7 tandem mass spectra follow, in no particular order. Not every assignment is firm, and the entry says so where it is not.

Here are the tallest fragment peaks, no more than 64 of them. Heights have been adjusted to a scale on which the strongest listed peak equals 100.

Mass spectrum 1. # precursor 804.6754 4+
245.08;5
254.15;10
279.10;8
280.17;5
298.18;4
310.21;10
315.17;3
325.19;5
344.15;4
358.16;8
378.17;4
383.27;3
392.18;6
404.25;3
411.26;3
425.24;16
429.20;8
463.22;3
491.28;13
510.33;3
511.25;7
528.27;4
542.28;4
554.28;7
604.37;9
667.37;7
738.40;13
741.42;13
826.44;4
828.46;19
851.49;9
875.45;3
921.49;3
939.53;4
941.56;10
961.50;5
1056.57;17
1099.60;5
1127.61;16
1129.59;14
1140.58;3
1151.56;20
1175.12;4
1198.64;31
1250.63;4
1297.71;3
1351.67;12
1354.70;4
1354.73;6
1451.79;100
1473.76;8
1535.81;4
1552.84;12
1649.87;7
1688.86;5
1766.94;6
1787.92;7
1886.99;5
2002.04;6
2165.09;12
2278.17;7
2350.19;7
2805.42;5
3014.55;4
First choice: unidentified

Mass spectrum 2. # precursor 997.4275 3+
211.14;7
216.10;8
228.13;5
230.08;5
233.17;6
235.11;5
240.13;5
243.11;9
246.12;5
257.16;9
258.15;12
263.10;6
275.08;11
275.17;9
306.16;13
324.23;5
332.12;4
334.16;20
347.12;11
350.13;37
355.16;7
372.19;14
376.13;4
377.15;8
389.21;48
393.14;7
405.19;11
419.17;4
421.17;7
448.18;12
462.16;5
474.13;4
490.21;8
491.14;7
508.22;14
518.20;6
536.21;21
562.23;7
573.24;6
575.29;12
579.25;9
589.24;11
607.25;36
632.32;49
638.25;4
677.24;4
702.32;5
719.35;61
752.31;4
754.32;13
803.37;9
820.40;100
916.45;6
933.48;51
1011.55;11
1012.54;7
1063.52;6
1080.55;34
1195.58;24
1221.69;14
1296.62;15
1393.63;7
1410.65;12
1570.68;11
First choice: SDFWAFNDYSWC[Carbamidomethyl]NTDFLTSGWNQK as its M+1 isotope [fairly high]
Calculated monoisotopic mass: 2988.2450 Da
Backbone bonds with an ion: 16 of 23
Residues whose order the peaks leave open: S1-F3, N7-W11, Q23-K24
Interpreted peaks:
211.14;7 = none
216.10;8 = internal NT
228.13;5 = none
230.08;5 = internal ND
233.17;6 = none
235.11;5 = internal DF-CO
240.13;5 = none
243.11;9 = internal NQ
246.12;5 = none
257.16;9 = y2-H2O
258.15;12 = y2-NH3
263.10;6 = internal DF
275.08;11 = internal C[Carbamidomethyl]N
275.17;9 = y2
306.16;13 = internal FW-CO
324.23;5 = none
332.12;4 = b3-H2O
334.16;20 = internal FW
347.12;11 = internal WC[Carbamidomethyl]
350.13;37 = b3
355.16;7 = none
372.19;14 = y3-NH3
376.13;4 = none
377.15;8 = internal FND
389.21;48 = y3
393.14;7 = internal NDY
405.19;11 = internal FWA
419.17;4 = none
421.17;7 = none
448.18;12 = internal AFND
462.16;5 = none
474.13;4 = none
490.21;8 = none
491.14;7 = none
508.22;14 = a4
518.20;6 = b4-H2O
536.21;21 = b4
562.23;7 = none
573.24;6 = none
575.29;12 = y4
579.25;9 = a5
589.24;11 = b5-H2O
607.25;36 = b5
632.32;49 = y5
638.25;4 = none
677.24;4 = none
702.32;5 = y6-NH3
719.35;61 = y6
752.31;4 = none
754.32;13 = b6
803.37;9 = y7-NH3
820.40;100 = y7
916.45;6 = y8-NH3
933.48;51 = y8
1011.55;11 = none
1012.54;7 = none
1063.52;6 = y9-NH3
1080.55;34 = y9
1195.58;24 = y10
1221.69;14 = none
1296.62;15 = y11
1393.63;7 = y12-NH3
1410.65;12 = y12
1570.68;11 = y13

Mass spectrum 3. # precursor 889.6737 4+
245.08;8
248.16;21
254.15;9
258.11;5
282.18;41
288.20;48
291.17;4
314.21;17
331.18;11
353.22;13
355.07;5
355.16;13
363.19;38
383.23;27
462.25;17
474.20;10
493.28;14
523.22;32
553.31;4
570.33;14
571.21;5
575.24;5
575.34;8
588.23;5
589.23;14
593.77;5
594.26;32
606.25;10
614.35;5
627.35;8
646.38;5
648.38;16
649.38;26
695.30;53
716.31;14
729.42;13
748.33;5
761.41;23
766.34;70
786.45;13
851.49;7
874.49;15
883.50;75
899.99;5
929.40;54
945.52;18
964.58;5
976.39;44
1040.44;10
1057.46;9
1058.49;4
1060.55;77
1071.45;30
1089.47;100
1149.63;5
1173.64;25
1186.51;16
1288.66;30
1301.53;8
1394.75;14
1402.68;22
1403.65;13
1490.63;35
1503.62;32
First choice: TGNTKN[Deamidated]DEDIPLAAGTILNITTDEQYATAC[Carbamidomethyl]DTK [low]; alternatively TGN[Deamidated]TKNDEDIPLAAGTILNITTDEQYATAC[Carbamidomethyl]DTK [low]
Interpreted peaks for the leading candidate:
245.08;8 = internal DE
248.16;21 = y2
254.15;9 = none
258.11;5 = internal EQ
282.18;41 = internal PLA
288.20;48 = none
291.17;4 = none
314.21;17 = none
331.18;11 = none
353.22;13 = internal PLAA
355.07;5 = none
355.16;13 = none
363.19;38 = y3
383.23;27 = none
462.25;17 = none
474.20;10 = none
493.28;14 = none
523.22;32 = y4
553.31;4 = none
570.33;14 = none
571.21;5 = none
575.24;5 = none
575.34;8 = none
588.23;5 = none
589.23;14 = none
593.77;5 = b11 2+
594.26;32 = y5
606.25;10 = none
614.35;5 = none
627.35;8 = none
646.38;5 = none
648.38;16 = none
649.38;26 = none
695.30;53 = y6
716.31;14 = none
729.42;13 = none
748.33;5 = y7-H2O
761.41;23 = none
766.34;70 = y7
786.45;13 = none
851.49;7 = none
874.49;15 = none
883.50;75 = none
899.99;5 = none
929.40;54 = y8
945.52;18 = none
964.58;5 = none
976.39;44 = b9
1040.44;10 = y9-NH3
1057.46;9 = y9
1058.49;4 = none
1060.55;77 = none
1071.45;30 = b10-H2O
1089.47;100 = b10
1149.63;5 = none
1173.64;25 = none
1186.51;16 = b11
1288.66;30 = none
1301.53;8 = y11
1394.75;14 = none
1402.68;22 = none
1403.65;13 = none
1490.63;35 = none
1503.62;32 = y13

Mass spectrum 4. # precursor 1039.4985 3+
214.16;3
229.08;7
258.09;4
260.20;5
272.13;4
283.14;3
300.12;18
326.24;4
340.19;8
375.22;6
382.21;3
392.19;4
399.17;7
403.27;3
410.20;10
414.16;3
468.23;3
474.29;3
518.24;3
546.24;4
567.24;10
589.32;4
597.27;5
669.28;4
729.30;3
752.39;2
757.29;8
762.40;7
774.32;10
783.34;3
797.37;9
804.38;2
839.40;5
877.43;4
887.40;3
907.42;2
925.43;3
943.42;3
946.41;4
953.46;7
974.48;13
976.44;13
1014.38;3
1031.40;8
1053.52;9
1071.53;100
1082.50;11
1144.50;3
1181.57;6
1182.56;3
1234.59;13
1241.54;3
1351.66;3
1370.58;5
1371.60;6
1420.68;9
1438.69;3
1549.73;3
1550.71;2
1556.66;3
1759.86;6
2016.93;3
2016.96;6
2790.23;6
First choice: VLIPDWFGGNPC[Carbamidomethyl]PIEWYPPDTEEKQK as its M+1 isotope [fairly high]
Calculated monoisotopic mass: 3114.4797 Da
Backbone bonds with an ion: 11 of 25
Residues whose order the peaks leave open: V1-I3, P4-N10, P11-C12, P13-I14, T21-E23, K24-K26
Interpreted peaks:
214.16;3 = none
229.08;7 = none
258.09;4 = internal PC[Carbamidomethyl]
260.20;5 = none
272.13;4 = none
283.14;3 = none
300.12;18 = none
326.24;4 = b3
340.19;8 = internal PIE
375.22;6 = none
382.21;3 = none
392.19;4 = none
399.17;7 = internal PDW
403.27;3 = y3
410.20;10 = none
414.16;3 = none
468.23;3 = internal PC[Carbamidomethyl]PI
474.29;3 = none
518.24;3 = none
546.24;4 = internal PDWF
567.24;10 = none
589.32;4 = none
597.27;5 = internal PC[Carbamidomethyl]PIE
669.28;4 = internal PPDTEE
729.30;3 = none
752.39;2 = none
757.29;8 = none
762.40;7 = y6
774.32;10 = none
783.34;3 = internal PC[Carbamidomethyl]PIEW
797.37;9 = none
804.38;2 = none
839.40;5 = none
877.43;4 = y7
887.40;3 = none
907.42;2 = none
925.43;3 = none
943.42;3 = none
946.41;4 = none
953.46;7 = none
974.48;13 = y8
976.44;13 = none
1014.38;3 = none
1031.40;8 = none
1053.52;9 = y9-H2O
1071.53;100 = y9
1082.50;11 = none
1144.50;3 = none
1181.57;6 = none
1182.56;3 = none
1234.59;13 = y10
1241.54;3 = none
1351.66;3 = none
1370.58;5 = none
1371.60;6 = none
1420.68;9 = y11
1438.69;3 = none
1549.73;3 = y12
1550.71;2 = none
1556.66;3 = none
1759.86;6 = y14
2016.93;3 = y16
2016.96;6 = none
2790.23;6 = y23

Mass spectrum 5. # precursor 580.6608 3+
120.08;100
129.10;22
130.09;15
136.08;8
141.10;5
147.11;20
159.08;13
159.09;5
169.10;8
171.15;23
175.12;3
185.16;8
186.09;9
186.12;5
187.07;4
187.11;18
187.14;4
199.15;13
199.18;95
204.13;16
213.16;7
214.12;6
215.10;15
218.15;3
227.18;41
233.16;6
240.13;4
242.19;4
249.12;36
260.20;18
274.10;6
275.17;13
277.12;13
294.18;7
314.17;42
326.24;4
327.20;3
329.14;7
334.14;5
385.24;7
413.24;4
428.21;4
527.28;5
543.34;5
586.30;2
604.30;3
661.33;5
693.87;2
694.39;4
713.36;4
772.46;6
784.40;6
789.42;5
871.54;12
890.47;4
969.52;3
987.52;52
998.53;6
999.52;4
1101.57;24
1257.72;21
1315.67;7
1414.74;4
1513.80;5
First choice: IIVVDVNPTK[Carbamidomethyl]EAWAK [low]; alternatively IIVVDVNPTKEAWAK[Carbamidomethyl] [very low]; alternatively IIVVDVNPTKE[Carbamidomethyl]AWAK [very low]
Interpreted peaks for the leading candidate:
120.08;100 = none
129.10;22 = y1-H2O
130.09;15 = y1-NH3
136.08;8 = none
141.10;5 = none
147.11;20 = y1
159.08;13 = none
159.09;5 = imm. W
169.10;8 = none
171.15;23 = none
175.12;3 = none
185.16;8 = none
186.09;9 = none
186.12;5 = none
187.07;4 = none
187.11;18 = none
187.14;4 = none
199.15;13 = none
199.18;95 = a2
204.13;16 = none
213.16;7 = none
214.12;6 = none
215.10;15 = none
218.15;3 = y2
227.18;41 = b2
233.16;6 = none
240.13;4 = none
242.19;4 = none
249.12;36 = none
260.20;18 = none
274.10;6 = none
275.17;13 = none
277.12;13 = none
294.18;7 = none
314.17;42 = internal VVD
326.24;4 = b3
327.20;3 = none
329.14;7 = internal DVN
334.14;5 = none
385.24;7 = none
413.24;4 = internal VVDV
428.21;4 = internal VDVN
527.28;5 = none
543.34;5 = none
586.30;2 = y5-H2O
604.30;3 = y5
661.33;5 = none
693.87;2 = none
694.39;4 = none
713.36;4 = none
772.46;6 = none
784.40;6 = none
789.42;5 = y6
871.54;12 = none
890.47;4 = y7
969.52;3 = y8-H2O
987.52;52 = y8
998.53;6 = none
999.52;4 = none
1101.57;24 = y9
1257.72;21 = none
1315.67;7 = y11
1414.74;4 = y12
1513.80;5 = y13

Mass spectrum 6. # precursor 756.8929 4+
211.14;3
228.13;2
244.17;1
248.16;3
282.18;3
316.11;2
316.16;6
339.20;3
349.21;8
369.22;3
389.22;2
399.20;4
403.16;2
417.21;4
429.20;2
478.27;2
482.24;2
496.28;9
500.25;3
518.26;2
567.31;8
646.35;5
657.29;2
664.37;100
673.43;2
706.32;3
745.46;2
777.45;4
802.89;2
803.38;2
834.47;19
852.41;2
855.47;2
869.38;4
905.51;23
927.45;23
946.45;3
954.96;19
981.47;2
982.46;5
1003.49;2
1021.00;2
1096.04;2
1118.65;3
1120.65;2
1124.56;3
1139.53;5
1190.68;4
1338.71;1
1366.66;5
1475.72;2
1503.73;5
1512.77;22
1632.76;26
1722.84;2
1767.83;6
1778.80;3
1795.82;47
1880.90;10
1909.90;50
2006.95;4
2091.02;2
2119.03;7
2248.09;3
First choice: ADEILRNDPDLNHEYLPIAGLPAFTTK as its M+1 isotope [high]
Calculated monoisotopic mass: 3022.5400 Da
Backbone bonds with an ion: 17 of 26
Residues whose order the peaks leave open: A1-E3, I4-D8, P9-D10, L11-N12, T26-K27
Interpreted peaks:
211.14;3 = internal LP
228.13;2 = internal LN
244.17;1 = none
248.16;3 = y2
282.18;3 = internal PIA
316.11;2 = b3
316.16;6 = internal PAF
339.20;3 = internal PIAG
349.21;8 = y3
369.22;3 = none
389.22;2 = none
399.20;4 = none
403.16;2 = none
417.21;4 = internal PAFT
429.20;2 = none
478.27;2 = y4-H2O
482.24;2 = none
496.28;9 = y4
500.25;3 = none
518.26;2 = internal PAFTT
567.31;8 = y5
646.35;5 = y6-H2O
657.29;2 = none
664.37;100 = y6
673.43;2 = none
706.32;3 = internal PDLNHE
745.46;2 = none
777.45;4 = y7
802.89;2 = none
803.38;2 = none
834.47;19 = y8
852.41;2 = none
855.47;2 = none
869.38;4 = none
905.51;23 = y9
927.45;23 = b8
946.45;3 = b16-NH3 2+
954.96;19 = b16 2+
981.47;2 = none
982.46;5 = none
1003.49;2 = b17 2+
1021.00;2 = none
1096.04;2 = none
1118.65;3 = none
1120.65;2 = none
1124.56;3 = none
1139.53;5 = b10
1190.68;4 = none
1338.71;1 = none
1366.66;5 = b12
1475.72;2 = a13
1503.73;5 = b13
1512.77;22 = none
1632.76;26 = b14
1722.84;2 = none
1767.83;6 = a15
1778.80;3 = b15-NH3
1795.82;47 = b15
1880.90;10 = none
1909.90;50 = none
2006.95;4 = none
2091.02;2 = none
2119.03;7 = b18
2248.09;3 = none

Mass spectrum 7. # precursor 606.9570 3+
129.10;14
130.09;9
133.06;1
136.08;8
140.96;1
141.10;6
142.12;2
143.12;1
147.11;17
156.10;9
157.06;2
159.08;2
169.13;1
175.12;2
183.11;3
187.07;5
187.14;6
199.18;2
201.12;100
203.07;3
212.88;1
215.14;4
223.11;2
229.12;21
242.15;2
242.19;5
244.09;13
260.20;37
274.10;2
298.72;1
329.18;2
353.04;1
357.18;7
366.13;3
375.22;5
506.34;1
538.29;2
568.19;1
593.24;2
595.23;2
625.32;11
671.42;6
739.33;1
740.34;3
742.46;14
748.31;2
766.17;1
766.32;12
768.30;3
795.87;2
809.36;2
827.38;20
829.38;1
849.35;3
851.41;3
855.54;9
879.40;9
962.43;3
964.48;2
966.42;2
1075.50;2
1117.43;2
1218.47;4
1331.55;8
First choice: DILTGDELISDSYDLK + a sodium ion in place of a proton (+21.982 Da) (site open) [fairly high]
Interpreted peaks:
129.10;14 = y1-H2O
130.09;9 = y1-NH3
133.06;1 = none
136.08;8 = imm. Y
140.96;1 = none
141.10;6 = none
142.12;2 = none
143.12;1 = none
147.11;17 = y1
156.10;9 = none
157.06;2 = none
159.08;2 = internal TG
169.13;1 = none
175.12;2 = none
183.11;3 = none
187.07;5 = none
187.14;6 = internal LT-CO
199.18;2 = none
201.12;100 = a2
203.07;3 = internal SD
212.88;1 = none
215.14;4 = internal LT
223.11;2 = none
229.12;21 = b2
242.15;2 = none
242.19;5 = y2-H2O
244.09;13 = none
260.20;37 = y2
274.10;2 = none
298.72;1 = none
329.18;2 = none
353.04;1 = none
357.18;7 = none
366.13;3 = internal DSY
375.22;5 = y3
506.34;1 = none
538.29;2 = y4
568.19;1 = none
593.24;2 = none
595.23;2 = none
625.32;11 = y5
671.42;6 = none
739.33;1 = y13 2+
740.34;3 = y6
742.46;14 = none
748.31;2 = b7-H2O
766.17;1 = none
766.32;12 = b7
768.30;3 = none
795.87;2 = y14 2+
809.36;2 = y7-H2O
827.38;20 = y7
829.38;1 = none
849.35;3 = none
851.41;3 = a8
855.54;9 = none
879.40;9 = b8
962.43;3 = none
964.48;2 = none
966.42;2 = none
1075.50;2 = none
1117.43;2 = none
1218.47;4 = none
1331.55;8 = none

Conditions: Sample species: Verticillium dahliae JR2. Enzyme: trypsin. Spectrometer: Q Exactive HF. Multiply charged fragments may be listed at their singly charged m/z, since the data were charge-deconvoluted.